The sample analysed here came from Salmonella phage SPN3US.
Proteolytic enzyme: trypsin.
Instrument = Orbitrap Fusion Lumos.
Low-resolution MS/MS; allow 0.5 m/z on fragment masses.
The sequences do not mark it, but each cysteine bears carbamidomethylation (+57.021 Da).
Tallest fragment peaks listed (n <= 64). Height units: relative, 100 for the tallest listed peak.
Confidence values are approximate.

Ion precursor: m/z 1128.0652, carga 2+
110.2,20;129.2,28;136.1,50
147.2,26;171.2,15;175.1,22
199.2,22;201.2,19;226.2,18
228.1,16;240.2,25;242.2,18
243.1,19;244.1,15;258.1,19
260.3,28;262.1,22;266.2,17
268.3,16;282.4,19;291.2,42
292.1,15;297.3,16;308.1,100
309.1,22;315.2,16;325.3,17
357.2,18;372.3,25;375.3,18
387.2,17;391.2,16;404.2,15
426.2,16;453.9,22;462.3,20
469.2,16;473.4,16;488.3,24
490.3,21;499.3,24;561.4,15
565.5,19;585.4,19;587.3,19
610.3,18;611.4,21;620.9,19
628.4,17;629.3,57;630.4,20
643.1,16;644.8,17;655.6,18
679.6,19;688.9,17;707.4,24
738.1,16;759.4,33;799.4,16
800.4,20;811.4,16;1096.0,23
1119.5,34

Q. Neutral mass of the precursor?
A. 2254.116 Da. Working: subtract the proton mass 1.00728 from the m/z, then multiply by 2.

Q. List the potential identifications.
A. ERTELPLGAYQVSGEYAMIK
Reliability: highly likely, 90%

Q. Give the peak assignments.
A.
  129.2 y1-H2O
  136.1 Imm-Y
  147.2 y1
  242.2 y2-H2O
  243.1 y2-NH3
  258.1 a2
  260.3 y2
  268.3 b2-H2O
  387.2 b3
  391.2 y3
  462.3 y4
  488.3 a4
  499.3 b4-NH3
  611.4 b5-H2O
  629.3 b5
  630.4 b5 iso1
  644.8 y11++
  811.4 y7
  1119.5 parent-H2O++

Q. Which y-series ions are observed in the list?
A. y1, y2, y3, y4, y7 and y11.

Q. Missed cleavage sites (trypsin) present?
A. 1: after R2.